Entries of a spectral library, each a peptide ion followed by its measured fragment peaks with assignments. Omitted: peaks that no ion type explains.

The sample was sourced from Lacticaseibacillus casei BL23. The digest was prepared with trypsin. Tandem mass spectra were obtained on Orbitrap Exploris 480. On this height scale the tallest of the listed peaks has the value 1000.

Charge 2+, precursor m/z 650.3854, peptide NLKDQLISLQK
129.10(885) "y1-H2O", 200.14(693) "a2", 228.13(147) "b2", 258.14(240) "y2-NH3", 275.17(167) "y2",
329.18(36) "int SLQ", 339.20(53) "b3-NH3", 388.26(115) "y3", 404.73(19) "b7-NH3 2+", 442.26(29) "int QLIS",
447.76(43) "b8-H2O 2+", 454.23(57) "b4-NH3", 456.76(29) "b8 2+", 458.26(33) "y4-NH3", 471.26(133) "b4",
475.28(614) "y4", 485.27(78) "int LKDQ", 528.31(141) "y9-NH3 2+", 536.82(635) "y9 2+", 570.36(45) "y5-H2O",
588.37(261) "y5", 593.36(165) "y10 2+", 641.87(381) "precursor-NH3 2+", 694.38(46) "b6-H2O", 701.46(174) "y6",
712.40(214) "b6", 808.46(36) "b7-NH3", 812.48(132) "y7-NH3", 825.48(124) "b7", 829.51(237) "y7",
894.51(112) "b8-H2O", 912.52(138) "b8", 926.53(173) "y8-H2O", 944.54(1000) "y8", 1054.62(58) "y9-H2O",
1072.64(701) "y9"
Probability correct: 99%

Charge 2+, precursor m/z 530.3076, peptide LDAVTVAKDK
130.09(342) "y1-NH3", 147.11(601) "y1", 159.08(108) "int DA-CO", 171.11(74) "int AV", 187.07(99) "int DA",
201.12(324) "a2", 229.12(547) "b2", 244.13(92) "y2-H2O", 262.14(102) "y2", 272.17(90) "a3",
286.14(65) "int DAV", 300.15(484) "b3", 390.24(130) "y3", 461.27(254) "y4", 560.33(213) "y5",
661.39(1000) "y6", 760.46(362) "y7", 831.50(496) "y8", 946.51(445) "y9"
Probability correct: 99%